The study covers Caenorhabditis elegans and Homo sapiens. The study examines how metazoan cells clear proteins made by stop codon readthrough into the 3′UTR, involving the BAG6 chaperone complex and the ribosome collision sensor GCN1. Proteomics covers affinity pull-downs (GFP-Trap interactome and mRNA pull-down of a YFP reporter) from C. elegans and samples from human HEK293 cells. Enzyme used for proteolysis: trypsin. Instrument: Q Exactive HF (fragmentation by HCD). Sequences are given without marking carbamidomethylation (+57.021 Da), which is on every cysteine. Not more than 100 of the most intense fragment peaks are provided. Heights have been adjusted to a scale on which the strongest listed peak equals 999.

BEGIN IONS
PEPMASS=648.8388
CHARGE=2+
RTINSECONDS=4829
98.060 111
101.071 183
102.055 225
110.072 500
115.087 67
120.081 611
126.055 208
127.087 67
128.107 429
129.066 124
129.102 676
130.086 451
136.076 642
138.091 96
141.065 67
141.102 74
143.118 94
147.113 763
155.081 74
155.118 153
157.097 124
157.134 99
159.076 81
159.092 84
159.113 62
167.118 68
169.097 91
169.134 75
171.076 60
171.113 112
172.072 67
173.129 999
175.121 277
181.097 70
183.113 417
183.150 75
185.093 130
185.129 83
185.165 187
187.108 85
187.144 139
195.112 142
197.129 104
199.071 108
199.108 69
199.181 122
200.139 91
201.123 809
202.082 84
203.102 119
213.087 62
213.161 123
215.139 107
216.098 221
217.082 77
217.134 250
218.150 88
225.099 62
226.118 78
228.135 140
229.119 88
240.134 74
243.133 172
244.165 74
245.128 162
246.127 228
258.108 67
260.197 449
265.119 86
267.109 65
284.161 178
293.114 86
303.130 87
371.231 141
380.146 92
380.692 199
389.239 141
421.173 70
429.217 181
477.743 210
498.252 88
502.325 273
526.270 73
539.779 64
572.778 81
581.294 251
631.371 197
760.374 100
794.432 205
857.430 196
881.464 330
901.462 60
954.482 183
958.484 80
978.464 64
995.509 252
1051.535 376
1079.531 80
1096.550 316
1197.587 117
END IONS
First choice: VTTNSYELELK [99%]
Modified residues: none
Theoretical neutral mass: 1295.6609 Da
Mass error: +1.7 ppm
Share of listed intensity explained: 45%
Cleavages seen: 10 of 10
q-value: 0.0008
Protein match: Piwi domain-containing protein (vsra-1, A0ACB0XJX6)
Residues: 89-99
Peaks accounted for: 147.113 y1, 260.197 y2, 389.239 y3, 502.325 y4, 631.371 y5, 794.432 y6, 881.464 y7, 995.509 y8, 498.252 y8++, 1096.550 y9, 1197.587 y10, 201.123 b2, 129.102 y1-H2O, 130.086 y1-NH3, 371.231 y3-H2O, 978.464 y8-NH3, 1079.531 y9-NH3, 539.779 y9-H2O++, 183.113 b2-H2O, 284.161 b3-H2O, 173.129 a2, 303.130 internal-TNS, 380.146 internal-SYE, 102.055 immonium E, 136.076 immonium Y